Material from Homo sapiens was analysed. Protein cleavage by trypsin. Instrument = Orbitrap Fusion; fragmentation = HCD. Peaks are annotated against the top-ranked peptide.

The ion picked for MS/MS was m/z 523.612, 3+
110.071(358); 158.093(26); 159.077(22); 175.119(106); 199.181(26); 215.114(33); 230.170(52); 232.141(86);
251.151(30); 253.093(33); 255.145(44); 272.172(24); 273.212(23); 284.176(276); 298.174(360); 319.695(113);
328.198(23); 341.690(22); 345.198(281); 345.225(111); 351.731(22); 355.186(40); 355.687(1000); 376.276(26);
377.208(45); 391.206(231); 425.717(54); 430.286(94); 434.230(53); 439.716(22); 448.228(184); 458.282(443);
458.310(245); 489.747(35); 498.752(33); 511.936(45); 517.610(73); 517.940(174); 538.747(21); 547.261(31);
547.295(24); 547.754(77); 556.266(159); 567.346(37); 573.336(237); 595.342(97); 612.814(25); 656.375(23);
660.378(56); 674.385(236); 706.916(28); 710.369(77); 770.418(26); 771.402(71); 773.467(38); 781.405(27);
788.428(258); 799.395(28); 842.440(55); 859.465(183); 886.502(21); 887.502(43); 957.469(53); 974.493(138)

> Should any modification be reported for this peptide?
Yes: a TMT 6/10/11-plex tag on the N-terminus.

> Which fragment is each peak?
y1 +R = 175.119, y2 +G = 232.141, y3 +I = 345.225, y4 +L = 458.310, y5 +D = 573.336, y6 +T = 674.385, y7 +N = 788.428, y8 +A = 859.465, y9 +D = 974.493, b1 +[TMT6plex]-D = 345.198, b2 +L = 458.282, b3 +H = 595.342, b3++ = 298.174, b4 +D = 710.369, b4++ = 355.687, b5 +A = 781.405, b5++ = 391.206, b6++ +N = 448.228, b7++ +T = 498.752, b8++ +D = 556.266, y1-NH3 = 158.093, y2-NH3 = 215.114, y3-NH3 = 328.198, y6-H2O = 656.375, y7-H2O = 770.418, y7-NH3 = 771.402, y8-NH3 = 842.440, y9-NH3 = 957.469, b6-NH3++ = 439.716, b7-H2O++ = 489.747, b8-H2O++ = 547.261, b8-NH3++ = 547.754, a2 = 430.286, a3 = 567.346, p-H2O+++ = 517.610, p-NH3+++ = 517.940, int(LH) = 251.151, int(HD) = 253.093, imm H = 110.071, intact tag = 230.170

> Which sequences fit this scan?
[TMT6plex]-DLHDANTDLIGR
Chance of being right: 99%
Next best: none found